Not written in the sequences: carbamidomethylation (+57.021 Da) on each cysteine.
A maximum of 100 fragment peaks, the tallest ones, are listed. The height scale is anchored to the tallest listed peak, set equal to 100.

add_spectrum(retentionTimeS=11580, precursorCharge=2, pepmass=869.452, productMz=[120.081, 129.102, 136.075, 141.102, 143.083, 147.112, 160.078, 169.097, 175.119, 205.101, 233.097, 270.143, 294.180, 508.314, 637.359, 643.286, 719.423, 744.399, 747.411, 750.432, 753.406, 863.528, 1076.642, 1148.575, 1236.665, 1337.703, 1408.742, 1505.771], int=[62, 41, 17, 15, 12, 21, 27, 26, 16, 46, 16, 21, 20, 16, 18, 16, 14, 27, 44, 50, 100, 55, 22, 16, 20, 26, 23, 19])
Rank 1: MTPATCNVLLETLFK
Confidence in the match: 0.99
Modified residues: only the fixed ones
Elemental formula: C77H128N18O23S2
Matched intensity: 80%
Residues whose order the peaks leave open: M1-T2, N7-V8, T12-L13
Fragment annotation: {"147.112": "y1 +K", "294.180": "y2 +F", "508.314": "y4 +TL", "637.359": "y5 +E", "750.432": "y6 +L", "863.528": "y7 +L", "1076.642": "y9 +NV", "1236.665": "y10 +C", "1337.703": "y11 +T", "1408.742": "y12 +A", "753.406": "y13 2+ +P", "233.097": "b2 +MT", "129.102": "y1-H2O", "744.399": "y13-H2O 2+", "205.101": "a2", "141.102": "int. PA-CO", "169.097": "int. PA", "270.143": "int. TPA", "643.286": "int. PATCNV", "120.081": "imm. F"}

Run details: Proteins were digested with trypsin. Analysis was carried out on Q Exactive.